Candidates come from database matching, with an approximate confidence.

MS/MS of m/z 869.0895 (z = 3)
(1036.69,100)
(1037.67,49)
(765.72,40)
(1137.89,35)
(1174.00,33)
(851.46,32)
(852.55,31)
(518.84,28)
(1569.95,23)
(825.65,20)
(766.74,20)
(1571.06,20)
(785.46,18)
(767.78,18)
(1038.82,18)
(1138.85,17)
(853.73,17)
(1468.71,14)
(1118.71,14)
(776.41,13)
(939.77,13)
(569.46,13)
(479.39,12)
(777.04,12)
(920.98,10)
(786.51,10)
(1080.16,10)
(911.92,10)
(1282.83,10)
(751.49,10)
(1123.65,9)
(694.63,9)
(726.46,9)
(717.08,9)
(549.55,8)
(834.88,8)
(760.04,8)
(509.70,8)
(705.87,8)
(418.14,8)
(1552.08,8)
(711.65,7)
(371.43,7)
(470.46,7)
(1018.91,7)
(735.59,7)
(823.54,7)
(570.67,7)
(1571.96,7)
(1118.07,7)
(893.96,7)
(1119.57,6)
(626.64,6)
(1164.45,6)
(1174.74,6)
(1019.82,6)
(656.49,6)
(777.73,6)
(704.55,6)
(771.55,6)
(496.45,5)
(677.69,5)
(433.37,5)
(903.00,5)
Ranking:
1) MQTSEDFDRGDSVTPSSPVVVPVR (0.90)
Calculated monoisotopic mass: 2604.2490 Da; Mass error: -0.9 ppm; Backbone bonds with an ion: 9 of 23; Protein match: FAD/NAD(P)-binding domain-containing protein (MXAN_0181, Q1DFV9); Organism: Myxococcus xanthus
Fragment assignments: y3 = 371.43, y4 = 470.46, y5 = 569.46, y7 = 765.72, y7 13C = 766.74, b14-H2O++ = 776.41, b14++ = 785.46, b17-H2O++ = 911.92, b17++ = 920.98, y9 = 939.77, y10 = 1036.69, y10 13C = 1037.67, b21++ = 1118.07, y11 = 1137.89, y11 13C = 1138.85, y22++ = 1174.00, b11 = 1282.83, b13 = 1468.71, b14 = 1569.95, b14 13C = 1571.06

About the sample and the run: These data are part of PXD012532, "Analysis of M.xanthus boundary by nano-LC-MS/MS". Species: Myxococcus xanthus DK 1622. Experimental condition: strain: DK1622; material: colony cells from interaction zone; medium: CTT agar (1.5%); pairing: wild type with wild type (non-boundary); genotype: wild type. The protease here was trypsin. Instrument: LTQ Orbitrap Velos, CID. Expect fragment mass errors of up to 0.5 m/z.